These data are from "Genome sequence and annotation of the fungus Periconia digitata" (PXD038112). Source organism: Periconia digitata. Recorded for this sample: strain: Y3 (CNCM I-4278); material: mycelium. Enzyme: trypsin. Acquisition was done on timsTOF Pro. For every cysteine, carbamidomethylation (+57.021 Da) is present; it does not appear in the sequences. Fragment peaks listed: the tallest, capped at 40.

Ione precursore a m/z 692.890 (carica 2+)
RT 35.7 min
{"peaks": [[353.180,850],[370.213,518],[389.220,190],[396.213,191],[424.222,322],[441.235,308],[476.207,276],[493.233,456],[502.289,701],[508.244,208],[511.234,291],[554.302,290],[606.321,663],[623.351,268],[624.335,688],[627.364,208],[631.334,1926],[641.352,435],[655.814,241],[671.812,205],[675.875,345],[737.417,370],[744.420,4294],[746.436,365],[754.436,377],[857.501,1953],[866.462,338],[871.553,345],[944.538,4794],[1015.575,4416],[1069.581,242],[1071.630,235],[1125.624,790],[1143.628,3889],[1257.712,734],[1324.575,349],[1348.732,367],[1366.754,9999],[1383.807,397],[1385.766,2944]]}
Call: QLQASLLEIVDR
Assignment confidence: confident, 99%
Modified residues: none; Formula: C60H105N17O20; Monoisotopic mass: 1383.7722 Da; Bonds covered: 8 of 11; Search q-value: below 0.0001; Protein's organism: Periconia digitata; Neutral mass: 1383.765 Da; Residues whose order the peaks leave open: Q1-L2, V10-R12
Peak identities: {"b3-NH3+": 353.180, "b3+": 370.213, "y3+": 389.220, "b4-NH3+": 424.222, "b4+": 441.235, "y4+": 502.289, "b6-H2O+": 623.351, "b6-NH3+": 624.335, "y5+": 631.334, "b6+": 641.352, "b7-NH3+": 737.417, "y6+": 744.420, "b7+": 754.436, "y7+": 857.501, "b8-NH3+": 866.462, "y8+": 944.538, "y9+": 1015.575, "y10-H2O+": 1125.624, "y10+": 1143.628}